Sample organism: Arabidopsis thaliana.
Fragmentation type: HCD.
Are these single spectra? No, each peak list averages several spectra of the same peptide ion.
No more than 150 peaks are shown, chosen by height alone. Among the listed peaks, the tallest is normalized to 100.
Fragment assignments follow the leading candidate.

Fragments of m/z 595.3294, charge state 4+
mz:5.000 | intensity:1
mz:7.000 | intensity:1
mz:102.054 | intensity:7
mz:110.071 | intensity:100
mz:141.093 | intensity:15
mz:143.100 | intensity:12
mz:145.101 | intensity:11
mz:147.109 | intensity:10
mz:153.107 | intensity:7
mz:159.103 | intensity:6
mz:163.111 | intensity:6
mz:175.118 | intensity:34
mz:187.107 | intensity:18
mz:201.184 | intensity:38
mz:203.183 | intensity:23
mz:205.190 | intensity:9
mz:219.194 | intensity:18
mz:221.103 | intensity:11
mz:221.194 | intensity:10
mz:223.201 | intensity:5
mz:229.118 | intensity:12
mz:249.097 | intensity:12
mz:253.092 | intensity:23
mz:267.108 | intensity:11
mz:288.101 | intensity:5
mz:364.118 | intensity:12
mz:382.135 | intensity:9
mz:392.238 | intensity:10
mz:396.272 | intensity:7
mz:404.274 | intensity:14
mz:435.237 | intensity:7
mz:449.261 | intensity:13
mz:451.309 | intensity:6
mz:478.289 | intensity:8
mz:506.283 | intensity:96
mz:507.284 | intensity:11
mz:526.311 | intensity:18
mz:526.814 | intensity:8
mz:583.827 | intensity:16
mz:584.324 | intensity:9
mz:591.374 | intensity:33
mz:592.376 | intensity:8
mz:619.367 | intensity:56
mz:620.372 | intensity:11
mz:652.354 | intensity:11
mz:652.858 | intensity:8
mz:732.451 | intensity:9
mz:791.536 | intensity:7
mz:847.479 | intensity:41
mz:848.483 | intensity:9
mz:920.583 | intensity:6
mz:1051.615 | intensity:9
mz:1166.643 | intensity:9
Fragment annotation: 175.118 -> y1 +R; 791.536 -> y4 +ALK[+304.2054]; 396.272 -> y4 2+; 920.583 -> y5 +E; 1051.615 -> y6 +M; 526.311 -> y6 2+; 1166.643 -> y7 +D; 583.827 -> y7 2+; 652.354 -> y8 2+ +H; 435.237 -> y8 3+; 392.238 -> b1 +[+304.2054]-S; 449.261 -> b2 +G; 506.283 -> b3 +G; 619.367 -> b4 +L; 732.451 -> b5 +L; 847.479 -> b6 +D; 478.289 -> a3; 591.374 -> a4; 229.118 -> internal LD; 249.097 -> internal EH-H2O; 253.092 -> internal HD; 267.108 -> internal EH; 364.118 -> internal EHD-H2O; 382.135 -> internal EHD; 102.054 -> Imm-E; 110.071 -> Imm-H; 507.284 -> b3 M+1; 526.814 -> y6 2+ M+1; 584.324 -> y7 2+ M+1; 592.376 -> a4 M+1; 620.372 -> b4 M+1; 652.858 -> y8 2+ M+1; 848.483 -> b6 M+1
Candidate sequences:
1. [+304.2054]-SGGLLDVEHDMEALK[+304.2054]R (confidence 99%)
Calculated monoisotopic mass: 2377.2885 Da; Backbone bonds with an ion: 12 of 15; Source protein: Threonine synthase 1, chloroplastic (TS1, Q9S7B5); Protein positions: 107-122; Stretches of unproven order: V7-E8, A13-K15